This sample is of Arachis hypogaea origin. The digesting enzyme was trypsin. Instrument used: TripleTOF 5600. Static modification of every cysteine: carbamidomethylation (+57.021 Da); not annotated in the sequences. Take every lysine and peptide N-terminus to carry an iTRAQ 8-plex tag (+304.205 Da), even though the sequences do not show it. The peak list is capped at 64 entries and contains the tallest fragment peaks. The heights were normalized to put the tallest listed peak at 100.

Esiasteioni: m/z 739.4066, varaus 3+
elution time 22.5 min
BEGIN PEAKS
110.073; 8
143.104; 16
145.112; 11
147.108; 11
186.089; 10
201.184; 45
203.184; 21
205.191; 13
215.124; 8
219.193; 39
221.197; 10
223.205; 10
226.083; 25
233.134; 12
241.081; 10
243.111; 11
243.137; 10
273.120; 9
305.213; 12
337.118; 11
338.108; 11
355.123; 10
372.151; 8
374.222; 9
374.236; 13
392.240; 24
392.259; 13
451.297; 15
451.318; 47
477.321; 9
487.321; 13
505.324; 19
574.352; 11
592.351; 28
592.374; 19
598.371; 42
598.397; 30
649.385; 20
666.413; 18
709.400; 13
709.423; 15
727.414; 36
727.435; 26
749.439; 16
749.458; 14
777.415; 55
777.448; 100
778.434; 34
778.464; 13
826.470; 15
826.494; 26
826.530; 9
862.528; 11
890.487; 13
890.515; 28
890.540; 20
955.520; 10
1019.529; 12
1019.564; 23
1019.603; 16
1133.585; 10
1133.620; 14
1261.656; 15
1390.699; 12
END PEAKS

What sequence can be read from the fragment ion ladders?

The precursor's neutral mass is 2215.198 Da, given m/z 739.4066 and charge 3+.

y-ion series, C-terminus onward, starting at 19.018 (water plus a proton):
y1 451.318: +432.300 = K(+304.21)
y2 598.397: +147.079 = F
y3 727.435: +129.038 = E
y4 826.494: +99.059 = V
Interval from the last y ion to the full peptide (MH+): 1389.71 = unidentified residues

b fragments, read from the N-terminus, starting with one proton (1.007):
b1 392.240: +391.233 = S with the terminal +304.21
b2 505.324: +113.084 = L/I
b3 592.351: +87.027 = S
b4 649.385: +57.034 = G
b5 777.448: +128.063 = Q
b6 890.515: +113.067 = L/I
b7 1019.564: +129.049 = E
b8 1133.620: +114.056 = N

Joining the ladders at b 1133.620 and y 826.494: 257.10 = tentatively A + W, or C(+57.02) + P, or E + Q, order unknown

Putting the steps together: SLSGQLEN(257.10 Da)VEFK. This is not a full sequence. L = Leu or Ile.

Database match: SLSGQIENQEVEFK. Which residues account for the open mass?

QE accounts for the 257.10 gap (calc. 257.101).
Whole peptide: calculated 2215.195 Da, measured 2215.198.

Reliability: secure, 99%
Fragment ions: y1 at 451.32, y2 at 598.40, y3 at 727.44, y4 at 826.49, b1 at 392.24, b2 at 505.32, b3 at 592.35, b4 at 649.39, b5 at 777.45, b6 at 890.52, b7 at 1019.56, b8 at 1133.62, b9 at 1261.66, b10 at 1390.70, y3-H2O at 709.42, b2-H2O at 487.32, b3-H2O at 574.35, a5 at 749.44, a6 at 862.53, internal SGQ at 273.12, internal ENQ at 372.15, whole tag at 305.21